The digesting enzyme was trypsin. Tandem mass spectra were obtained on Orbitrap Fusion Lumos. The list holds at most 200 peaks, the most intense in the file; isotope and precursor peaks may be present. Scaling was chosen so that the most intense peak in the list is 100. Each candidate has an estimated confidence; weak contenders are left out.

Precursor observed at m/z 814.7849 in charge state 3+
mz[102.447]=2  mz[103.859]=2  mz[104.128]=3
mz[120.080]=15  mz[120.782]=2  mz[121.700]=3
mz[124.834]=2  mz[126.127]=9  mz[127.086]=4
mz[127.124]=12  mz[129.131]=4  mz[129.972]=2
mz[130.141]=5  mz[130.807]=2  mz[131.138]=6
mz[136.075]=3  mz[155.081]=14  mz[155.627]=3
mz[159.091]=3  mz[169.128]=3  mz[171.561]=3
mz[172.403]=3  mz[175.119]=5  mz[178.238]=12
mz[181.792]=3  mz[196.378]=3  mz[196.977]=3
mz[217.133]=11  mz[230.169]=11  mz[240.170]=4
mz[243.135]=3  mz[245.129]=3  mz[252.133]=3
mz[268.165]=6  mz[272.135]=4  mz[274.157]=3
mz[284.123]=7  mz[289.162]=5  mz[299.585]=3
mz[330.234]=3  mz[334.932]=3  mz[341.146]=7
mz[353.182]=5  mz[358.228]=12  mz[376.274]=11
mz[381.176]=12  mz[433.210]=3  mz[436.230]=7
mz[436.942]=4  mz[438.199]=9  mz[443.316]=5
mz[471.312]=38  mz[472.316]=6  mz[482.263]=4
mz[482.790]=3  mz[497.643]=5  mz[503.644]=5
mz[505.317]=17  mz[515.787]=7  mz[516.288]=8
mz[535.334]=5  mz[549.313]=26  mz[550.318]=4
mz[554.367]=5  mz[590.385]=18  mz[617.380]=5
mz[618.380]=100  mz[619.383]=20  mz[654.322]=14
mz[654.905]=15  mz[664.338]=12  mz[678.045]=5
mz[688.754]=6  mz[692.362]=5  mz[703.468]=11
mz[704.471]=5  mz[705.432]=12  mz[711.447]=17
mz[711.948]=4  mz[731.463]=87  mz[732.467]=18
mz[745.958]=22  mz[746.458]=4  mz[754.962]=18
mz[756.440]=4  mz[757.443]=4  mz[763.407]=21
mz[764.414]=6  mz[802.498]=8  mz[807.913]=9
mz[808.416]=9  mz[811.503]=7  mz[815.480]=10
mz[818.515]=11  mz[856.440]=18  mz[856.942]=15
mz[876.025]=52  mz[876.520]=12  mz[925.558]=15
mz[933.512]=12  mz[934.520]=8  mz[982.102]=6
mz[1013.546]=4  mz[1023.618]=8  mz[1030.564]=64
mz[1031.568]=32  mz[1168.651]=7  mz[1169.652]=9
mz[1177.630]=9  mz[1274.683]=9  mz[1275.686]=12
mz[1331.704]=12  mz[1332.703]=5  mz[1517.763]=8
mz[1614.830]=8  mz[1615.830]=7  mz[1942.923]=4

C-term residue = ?
That is arginine (R).

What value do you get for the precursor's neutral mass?
By the relation M = (m/z − 1.00728) × 3, M is 2441.333 Da.

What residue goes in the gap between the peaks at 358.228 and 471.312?
The step is 113.084; leucine or isoleucine (L/I) has residue mass 113.084 and matches it.

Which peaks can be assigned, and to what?
175.119 (y1 +R) | 289.162 (y3 +GG) | 436.230 (y4 +F) | 549.313 (y5 +L) | 664.338 (y6 +D) | 763.407 (y7 +V) | 933.512 (y9 +GI) | 1030.564 (y10 +P) | 515.787 (y10++) | 1177.630 (y11 +F) | 1274.683 (y12 +P) | 1331.704 (y13 +G) | 1517.763 (y15 +GE) | 1614.830 (y16 +P) | 807.913 (y16++) | 856.440 (y17++ +P) | 358.228 (b2 +(tmt)-GA) | 471.312 (b3 +L) | 618.380 (b4 +F) | 731.463 (b5 +L) | 1168.651 (b10) | 272.135 (y3-NH3) | 1013.546 (y10-NH3) | 330.234 (a2) | 443.316 (a3) | 590.385 (a4) | 703.468 (a5) | 127.086 (internal-PG-CO) | 155.081 (internal-PG) | 217.133 (internal-PF-CO) | 245.129 (internal-PF) | 252.133 (internal-PPG) | 268.165 (internal-PGI) | 284.123 (internal-PGE) | 341.146 (internal-PGEG) | 381.176 (internal-PPGE) | 438.199 (internal-PPGEG) | 482.263 (internal-PGIVD) | 120.080 (imm F) | 230.169 (whole tag) | 126.127 (reporter) | 127.124 (reporter) | 129.131 (reporter) | 130.141 (reporter) | 131.138 (reporter) | 472.316 (b3 M+1) | 516.288 (y10++ M+1) | 550.318 (y5 M+1) | 619.383 (b4 M+1) | 704.471 (a5 M+1) | 732.467 (b5 M+1) | 764.414 (y7 M+1) | 808.416 (y16++ M+1) | 856.942 (y17++ M+1) | 934.520 (y9 M+1) | 1031.568 (y10 M+1) | 1169.652 (b10 M+1) | 1275.686 (y12 M+1) | 1332.703 (y13 M+1) | 1615.830 (y16 M+1)

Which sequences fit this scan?
(tmt)-GALFLPPGEGPFPGIVDLFGGR 0.99